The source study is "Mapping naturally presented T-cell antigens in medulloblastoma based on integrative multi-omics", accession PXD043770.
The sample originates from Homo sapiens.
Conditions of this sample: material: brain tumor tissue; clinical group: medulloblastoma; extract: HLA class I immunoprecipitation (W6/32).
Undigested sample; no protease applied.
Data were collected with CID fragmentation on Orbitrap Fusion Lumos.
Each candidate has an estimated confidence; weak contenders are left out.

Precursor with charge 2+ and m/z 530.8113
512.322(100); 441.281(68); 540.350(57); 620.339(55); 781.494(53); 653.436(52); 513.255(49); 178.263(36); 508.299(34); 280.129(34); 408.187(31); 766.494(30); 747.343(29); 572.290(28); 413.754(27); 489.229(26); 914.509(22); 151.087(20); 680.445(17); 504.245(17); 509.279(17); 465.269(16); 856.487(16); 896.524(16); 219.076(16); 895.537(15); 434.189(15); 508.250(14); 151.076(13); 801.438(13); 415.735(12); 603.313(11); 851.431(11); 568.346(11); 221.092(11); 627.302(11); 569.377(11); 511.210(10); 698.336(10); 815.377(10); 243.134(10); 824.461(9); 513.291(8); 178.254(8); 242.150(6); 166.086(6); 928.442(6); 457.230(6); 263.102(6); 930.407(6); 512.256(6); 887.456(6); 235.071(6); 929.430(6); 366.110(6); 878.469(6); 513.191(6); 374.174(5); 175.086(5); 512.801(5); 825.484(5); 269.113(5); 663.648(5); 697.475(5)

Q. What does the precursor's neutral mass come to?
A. 1059.608 Da; that is (m/z − 1.00728) times 2.

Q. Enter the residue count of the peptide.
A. It contains 9 residues.

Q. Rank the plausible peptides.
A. KVNVVLQNF
Conf.: almost certain, 99%
Alternative assignments: none found

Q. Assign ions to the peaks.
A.
  441.28 b4
  540.35 b5
  620.34 y5
  781.49 b7
  653.44 b6
  280.13 y2
  408.19 y3
  504.25 y4-NH3
  895.54 b8
  603.31 y5-NH3
  166.09 y1
  263.10 y2-NH3

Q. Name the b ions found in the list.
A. b4, b5, b6, b7 and b8.

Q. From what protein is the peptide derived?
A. Protein SDA1 homolog (SDAD1, Q9NVU7), residues 156 to 164.